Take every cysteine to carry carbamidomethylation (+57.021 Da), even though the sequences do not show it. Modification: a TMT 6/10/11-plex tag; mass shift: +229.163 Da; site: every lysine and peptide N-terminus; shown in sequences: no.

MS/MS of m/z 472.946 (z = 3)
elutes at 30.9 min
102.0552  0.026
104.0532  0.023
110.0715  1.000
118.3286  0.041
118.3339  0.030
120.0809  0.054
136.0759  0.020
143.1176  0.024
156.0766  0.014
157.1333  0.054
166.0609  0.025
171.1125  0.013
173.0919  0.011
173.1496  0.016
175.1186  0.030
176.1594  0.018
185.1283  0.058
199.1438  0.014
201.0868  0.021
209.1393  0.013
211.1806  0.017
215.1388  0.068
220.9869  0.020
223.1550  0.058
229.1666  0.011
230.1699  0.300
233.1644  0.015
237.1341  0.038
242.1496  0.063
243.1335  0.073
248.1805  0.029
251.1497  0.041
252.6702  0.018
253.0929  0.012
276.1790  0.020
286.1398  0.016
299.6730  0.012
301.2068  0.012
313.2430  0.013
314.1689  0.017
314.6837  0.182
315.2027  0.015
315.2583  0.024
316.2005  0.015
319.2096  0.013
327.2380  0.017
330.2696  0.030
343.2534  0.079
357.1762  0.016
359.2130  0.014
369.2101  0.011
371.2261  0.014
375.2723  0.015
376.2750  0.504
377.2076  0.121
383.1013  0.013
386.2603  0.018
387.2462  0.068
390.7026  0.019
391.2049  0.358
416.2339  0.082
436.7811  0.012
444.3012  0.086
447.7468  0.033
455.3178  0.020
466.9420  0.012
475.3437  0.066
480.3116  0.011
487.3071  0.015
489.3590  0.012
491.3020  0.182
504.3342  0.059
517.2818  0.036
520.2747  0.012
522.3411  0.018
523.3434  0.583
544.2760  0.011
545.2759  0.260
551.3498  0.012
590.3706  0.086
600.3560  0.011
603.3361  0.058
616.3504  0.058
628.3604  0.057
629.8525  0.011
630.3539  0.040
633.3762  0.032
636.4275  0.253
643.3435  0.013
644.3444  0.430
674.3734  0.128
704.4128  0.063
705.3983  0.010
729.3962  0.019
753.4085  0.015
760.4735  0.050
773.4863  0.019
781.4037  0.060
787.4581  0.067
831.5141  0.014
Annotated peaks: 102.0552 = imm(E); 110.0715 = imm(H); 120.0809 = imm(F); 209.1393 = internal VH-CO; 223.1550 = internal HI-CO; 230.1699 = cleaved tag; 237.1341 = internal VH; 251.1497 = internal HI; 301.2068 = b1+; 376.2750 = y1+; 387.2462 = y4++; 391.2049 = b5++; 416.2339 = b2+; 436.7811 = y5++; 447.7468 = b6++; 466.9420 = p-H2O+++; 517.2818 = a3+; 523.3434 = y2+; 545.2759 = b3+; 616.3504 = a4+; 636.4275 = y3+; 644.3444 = b4+; 753.4085 = a5+; 773.4863 = y4+; 781.4037 = b5+
Peptide call: AN(deam)EVHIFK 99%
Mods: deamidation on N2 | Formula: C60[13C]8H107N13[15N]2O17 | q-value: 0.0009 | Protein match: Adenylyl-sulfate reductase subunit alpha (DQK91_00230, A0A6P1ZPA3) | Location: 216-223

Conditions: Sample: Oceanidesulfovibrio marinus. Conditions of this sample: run type: fraction series; strain: CS1; material: cells. The proteins underwent trypsin digestion. The instrument was Q Exactive Plus, and the fragmentation method was HCD.